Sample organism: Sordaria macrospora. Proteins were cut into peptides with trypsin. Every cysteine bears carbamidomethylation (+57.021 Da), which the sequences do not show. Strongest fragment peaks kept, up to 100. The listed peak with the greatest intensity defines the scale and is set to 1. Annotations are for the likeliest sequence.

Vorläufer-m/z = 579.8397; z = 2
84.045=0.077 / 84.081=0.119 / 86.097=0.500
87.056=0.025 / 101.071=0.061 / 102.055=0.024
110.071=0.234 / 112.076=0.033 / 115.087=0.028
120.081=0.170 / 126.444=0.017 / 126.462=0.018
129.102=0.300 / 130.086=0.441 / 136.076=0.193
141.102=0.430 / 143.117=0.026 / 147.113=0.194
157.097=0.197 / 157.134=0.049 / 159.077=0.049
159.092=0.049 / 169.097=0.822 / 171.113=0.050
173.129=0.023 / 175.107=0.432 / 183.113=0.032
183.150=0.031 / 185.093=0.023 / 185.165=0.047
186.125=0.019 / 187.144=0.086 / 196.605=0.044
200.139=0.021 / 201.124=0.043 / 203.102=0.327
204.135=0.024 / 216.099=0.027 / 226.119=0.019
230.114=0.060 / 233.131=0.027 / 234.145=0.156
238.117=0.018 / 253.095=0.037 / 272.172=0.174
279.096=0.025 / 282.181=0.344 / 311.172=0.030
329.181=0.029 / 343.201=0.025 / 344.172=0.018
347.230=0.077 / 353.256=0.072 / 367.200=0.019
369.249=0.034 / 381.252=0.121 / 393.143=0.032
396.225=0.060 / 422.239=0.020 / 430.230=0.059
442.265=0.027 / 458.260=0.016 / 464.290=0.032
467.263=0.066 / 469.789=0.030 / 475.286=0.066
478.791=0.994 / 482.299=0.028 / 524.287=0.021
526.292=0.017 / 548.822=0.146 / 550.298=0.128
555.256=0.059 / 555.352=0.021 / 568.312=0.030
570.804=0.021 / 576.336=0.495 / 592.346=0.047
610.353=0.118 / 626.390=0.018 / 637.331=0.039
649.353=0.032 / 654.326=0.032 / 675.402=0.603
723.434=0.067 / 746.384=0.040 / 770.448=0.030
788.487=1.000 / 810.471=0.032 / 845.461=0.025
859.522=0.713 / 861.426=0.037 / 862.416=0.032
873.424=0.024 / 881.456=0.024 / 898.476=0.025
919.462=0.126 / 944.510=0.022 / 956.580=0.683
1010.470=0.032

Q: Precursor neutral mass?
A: That works out to 1157.665 Da: (m/z − 1.00728) × 2.

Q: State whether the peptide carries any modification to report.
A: No.

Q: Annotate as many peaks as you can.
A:
* 147.113 = y1 +K
* 234.145 = y2 +S
* 347.230 = y3 +L
* 475.286 = y4 +Q
* 576.336 = y5 +T
* 675.402 = y6 +V
* 788.487 = y7 +L
* 859.522 = y8 +A
* 956.580 = y9 +P
* 478.791 = y9++
* 203.102 = b2 +TT
* 129.102 = y1-H2O
* 130.086 = y1-NH3
* 458.260 = y4-NH3
* 469.789 = y9-H2O++
* 185.093 = b2-H2O
* 175.107 = a2
* 141.102 = PA-CO internal
* 169.097 = PA internal
* 173.129 = VT-CO internal
* 183.113 = VT-H2O internal
* 201.124 = VT internal
* 230.114 = TQ internal
* 282.181 = PAL internal
* 311.172 = VTQ-H2O internal
* 329.181 = VTQ internal
* 381.252 = PALV internal
* 430.230 = TQLS internal
* 442.265 = LVTQ internal
* 482.299 = PALVT internal
* 610.353 = PALVTQ internal
* 84.045 = immonium Q-NH3
* 84.081 = immonium K-NH3
* 86.097 = immonium L/I
* 101.071 = immonium Q

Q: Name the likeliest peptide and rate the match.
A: TTPALVTQLSK
Posterior probability: 0.99

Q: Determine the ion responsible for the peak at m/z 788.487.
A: Peak m/z 788.487 -> y7: the last 7 residues (LVTQLSK), charge 1+.

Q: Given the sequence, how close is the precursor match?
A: The theoretical m/z is 579.8401, which gives an error of -0.6 ppm.

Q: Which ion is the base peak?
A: m/z 788.487: y7, the last 7 residues (LVTQLSK), charge 1+.